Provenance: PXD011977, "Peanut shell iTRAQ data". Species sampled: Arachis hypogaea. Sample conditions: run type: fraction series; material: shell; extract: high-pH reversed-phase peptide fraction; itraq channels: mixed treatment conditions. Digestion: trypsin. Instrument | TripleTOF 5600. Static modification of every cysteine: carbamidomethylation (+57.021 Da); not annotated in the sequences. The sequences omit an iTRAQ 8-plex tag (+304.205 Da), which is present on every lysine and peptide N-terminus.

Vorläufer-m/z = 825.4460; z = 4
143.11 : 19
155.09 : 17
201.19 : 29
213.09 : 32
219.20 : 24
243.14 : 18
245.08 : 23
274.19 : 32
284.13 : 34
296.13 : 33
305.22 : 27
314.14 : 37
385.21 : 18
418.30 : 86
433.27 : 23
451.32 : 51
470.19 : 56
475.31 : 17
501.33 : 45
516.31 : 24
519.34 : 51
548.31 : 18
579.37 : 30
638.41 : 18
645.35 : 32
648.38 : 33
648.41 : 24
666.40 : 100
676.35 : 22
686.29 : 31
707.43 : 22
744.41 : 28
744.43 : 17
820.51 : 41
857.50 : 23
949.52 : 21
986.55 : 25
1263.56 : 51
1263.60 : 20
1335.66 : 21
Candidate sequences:
* ITFPGEADEAPDTVTGDIVFVLQQK (confidence 90%)
PTMs: only the fixed ones
Theoretical neutral mass: 3297.7594 Da
Matched intensity: 45%
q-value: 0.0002
Species: Arachis hypogaea
Peak assignments: 451.32 = y1, 579.37 = y2, 707.43 = y3, 820.51 = y4, 418.30 = b1, 519.34 = b2, 666.40 = b3, 949.52 = b6, 1335.66 = b10, 501.33 = b2-H2O, 648.41 = b3-H2O, 638.41 = a3, 470.19 = internal PGEAD